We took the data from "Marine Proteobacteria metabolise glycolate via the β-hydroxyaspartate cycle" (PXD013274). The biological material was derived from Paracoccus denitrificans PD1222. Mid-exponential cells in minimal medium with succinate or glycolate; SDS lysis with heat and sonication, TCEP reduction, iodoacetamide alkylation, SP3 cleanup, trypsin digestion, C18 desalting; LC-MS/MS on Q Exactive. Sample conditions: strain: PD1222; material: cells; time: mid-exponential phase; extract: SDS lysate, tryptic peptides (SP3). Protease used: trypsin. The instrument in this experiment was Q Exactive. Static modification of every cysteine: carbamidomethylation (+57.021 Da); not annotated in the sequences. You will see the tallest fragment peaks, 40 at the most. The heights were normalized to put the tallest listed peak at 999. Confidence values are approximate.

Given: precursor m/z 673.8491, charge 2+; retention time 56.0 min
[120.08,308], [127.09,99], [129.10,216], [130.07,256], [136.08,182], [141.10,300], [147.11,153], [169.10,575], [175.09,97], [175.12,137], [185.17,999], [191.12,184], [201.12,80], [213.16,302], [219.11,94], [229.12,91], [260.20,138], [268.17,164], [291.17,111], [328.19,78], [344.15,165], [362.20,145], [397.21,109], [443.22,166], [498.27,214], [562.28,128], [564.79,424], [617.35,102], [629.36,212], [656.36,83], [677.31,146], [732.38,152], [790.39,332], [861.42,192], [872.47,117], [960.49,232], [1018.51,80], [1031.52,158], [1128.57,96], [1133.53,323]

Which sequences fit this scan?
FAPAVEDEVEIK - very high, 99%

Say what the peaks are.
120.08 is immonium F; 129.10 is y1-H2O; 147.11 is y1; 191.12 is a2; 219.11 is b2; 260.20 is y2; 268.17 is int(PAV); 344.15 is int(VED); 397.21 is int(PAVE); 564.79 is y10²⁺; 617.35 is y5; 732.38 is y6; 861.42 is y7; 960.49 is y8; 1031.52 is y9; 1128.57 is y10

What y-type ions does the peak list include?
y1, y2, y5, y6, y7, y8, y9 and y10.

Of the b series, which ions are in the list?
b2.

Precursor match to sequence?
The m/z calculates to 673.8456, so the error is +5.3 ppm.